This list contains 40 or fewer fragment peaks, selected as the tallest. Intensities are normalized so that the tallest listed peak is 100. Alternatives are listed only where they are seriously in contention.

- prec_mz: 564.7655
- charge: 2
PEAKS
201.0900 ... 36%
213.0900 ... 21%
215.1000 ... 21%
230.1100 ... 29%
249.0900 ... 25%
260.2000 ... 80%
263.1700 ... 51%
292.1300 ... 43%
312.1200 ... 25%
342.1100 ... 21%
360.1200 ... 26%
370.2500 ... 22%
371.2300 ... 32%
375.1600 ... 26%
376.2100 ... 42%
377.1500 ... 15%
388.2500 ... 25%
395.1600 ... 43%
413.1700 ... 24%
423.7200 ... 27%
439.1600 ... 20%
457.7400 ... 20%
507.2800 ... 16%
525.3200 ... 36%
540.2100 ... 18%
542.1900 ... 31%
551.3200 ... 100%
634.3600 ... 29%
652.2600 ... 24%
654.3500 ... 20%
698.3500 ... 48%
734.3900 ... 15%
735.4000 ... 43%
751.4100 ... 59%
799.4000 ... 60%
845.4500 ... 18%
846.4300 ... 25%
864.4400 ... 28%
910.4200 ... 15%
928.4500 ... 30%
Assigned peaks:
260.2000,y2 +IK
388.2500,y3 +Q
551.3200,y4 +Y
698.3500,y5 +M(ox)
799.4000,y6 +T
928.4500,y7 +E
201.0900,b2 +EA
371.2300,y3-NH3
634.3600,y5-CH4SO
735.4000,y6-CH4SO
910.4200,y7-H2O
312.1200,b3-H2O
413.1700,b4-H2O
540.2100,internal TM(ox)YQ
Likeliest peptide: EAETM(ox)YQIK (99%)
Modified residues: oxidation on M5
Chemical formula: C48H77N11O18S
Theoretical neutral mass: 1127.5169 Da
Mass error: -0.4 ppm
Explained intensity: 44%
Bonds covered: 6 of 8
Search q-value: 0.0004
Peptide ends: one end was not made by the enzyme
Order not fixed by the main ion series: E1-A2, I8-K9

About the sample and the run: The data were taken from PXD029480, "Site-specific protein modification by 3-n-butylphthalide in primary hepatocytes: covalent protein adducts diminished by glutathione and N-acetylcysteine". organism=Rattus norvegicus. Protease used: trypsin. MS/MS acquired on Q Exactive HF-X.